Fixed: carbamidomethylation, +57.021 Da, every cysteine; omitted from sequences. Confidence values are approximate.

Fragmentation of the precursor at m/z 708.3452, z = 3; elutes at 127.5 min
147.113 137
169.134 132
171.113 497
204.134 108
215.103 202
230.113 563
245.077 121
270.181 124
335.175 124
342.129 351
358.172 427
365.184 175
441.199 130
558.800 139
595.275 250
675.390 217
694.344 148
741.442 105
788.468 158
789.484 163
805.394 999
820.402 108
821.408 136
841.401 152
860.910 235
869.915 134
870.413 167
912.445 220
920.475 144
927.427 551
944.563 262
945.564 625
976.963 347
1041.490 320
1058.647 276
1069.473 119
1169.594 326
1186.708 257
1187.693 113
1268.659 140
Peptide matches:
1. GLVDEPEDVKEAFVTESMK [very strong, 99%]
Modified residues: none | Chemical formula: C92H147N21O34S | Calculated mass: 2122.0140 Da | Mass error: -0.1 ppm | Matched intensity: 56% | Backbone bonds with an ion: 12 of 18 | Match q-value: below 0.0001 | Residues the ladder does not order: G1-L2, P6-D8, A12-F13, T15-E16, S17-M18
Fragment matches: 147.113 [y1], 171.113 [b2], 215.103 [int. VD], 245.077 [int. DE], 270.181 [b3], 342.129 [int. DEP], 365.184 [y3], 441.199 [int. VDEP], 595.275 [y5], 694.344 [y6], 805.394 [y14^2+], 860.910 [y15-H2O^2+], 869.915 [y15^2+], 870.413 [y15^2+ isotope], 912.445 [y8], 927.427 [y16^2+], 976.963 [y17^2+], 1041.490 [y9], 1169.594 [y10], 1268.659 [y11]
Probable second peptide in the scan: TQQIGVIGLAVMGK, 2+, precursor 707.91. Ions: 204.134 [y2], 230.113 [b2], 335.175 [y3], 358.172 [b3], 675.390 [y7], 788.468 [y8], 944.563 [y10]

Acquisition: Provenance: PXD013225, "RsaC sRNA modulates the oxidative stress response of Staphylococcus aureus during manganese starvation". Organism(s): Staphylococcus aureus. Experimental condition: material: cytoplasmic proteins; method: label-free nanoLC-MS/MS. Digestion of the proteins employed trypsin.